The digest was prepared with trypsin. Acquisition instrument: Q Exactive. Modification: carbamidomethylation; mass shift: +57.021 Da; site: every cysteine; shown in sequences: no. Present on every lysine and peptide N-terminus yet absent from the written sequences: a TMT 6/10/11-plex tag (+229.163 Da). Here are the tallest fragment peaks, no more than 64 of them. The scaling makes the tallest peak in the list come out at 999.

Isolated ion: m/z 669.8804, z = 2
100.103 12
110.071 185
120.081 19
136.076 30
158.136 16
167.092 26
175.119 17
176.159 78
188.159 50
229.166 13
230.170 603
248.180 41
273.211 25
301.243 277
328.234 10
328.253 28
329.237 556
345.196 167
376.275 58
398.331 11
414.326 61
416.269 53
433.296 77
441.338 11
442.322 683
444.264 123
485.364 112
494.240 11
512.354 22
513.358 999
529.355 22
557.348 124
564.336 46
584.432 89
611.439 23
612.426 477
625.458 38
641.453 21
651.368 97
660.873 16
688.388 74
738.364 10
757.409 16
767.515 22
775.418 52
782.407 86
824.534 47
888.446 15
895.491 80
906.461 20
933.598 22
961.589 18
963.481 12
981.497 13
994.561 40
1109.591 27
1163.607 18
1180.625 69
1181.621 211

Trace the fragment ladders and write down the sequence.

In neutral form, the 2+ precursor at m/z 669.8804 has a mass of 1337.746 Da.

From a start of water plus a proton (19.018), the y ions read from the C-terminal end:
y1 376.275: +357.257 = K(+229.16)
y2 433.296: +57.021 = G
y3 564.336: +131.040 = M
y4 651.368: +87.032 = S
y5 782.407: +131.039 = M
y6 895.491: +113.084 = L/I
y7 994.561: +99.070 = V
Remaining mass between the last y ion and MH+: 344.19 = D with the terminal +229.16

b fragments, read from the N-terminus, starting with one proton (1.007):
b1 345.196: +344.189 = D with the terminal +229.16
b2 444.264: +99.068 = V
b3 557.348: +113.084 = L/I
b4 688.388: +131.040 = M
b5 775.418: +87.030 = S
b6 906.461: +131.043 = M
b7 963.481: +57.020 = G
Final b -> MH+ less water: 357.26 = K(+229.16)

Matched peptide: DVLMSMGK. Calculated mass: 1337.745 Da. Telling L from I takes more than these masses.

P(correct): 0.99
Ion assignments: 230.170 whole tag, 345.196 b1, 376.275 y1, 416.269 a2, 433.296 y2, 444.264 b2, 529.355 a3, 557.348 b3, 564.336 y3, 651.368 y4, 660.873 precursor-H2O++, 688.388 b4, 757.409 b5-H2O, 775.418 b5, 782.407 y5, 888.446 b6-H2O, 895.491 y6, 906.461 b6, 963.481 b7, 994.561 y7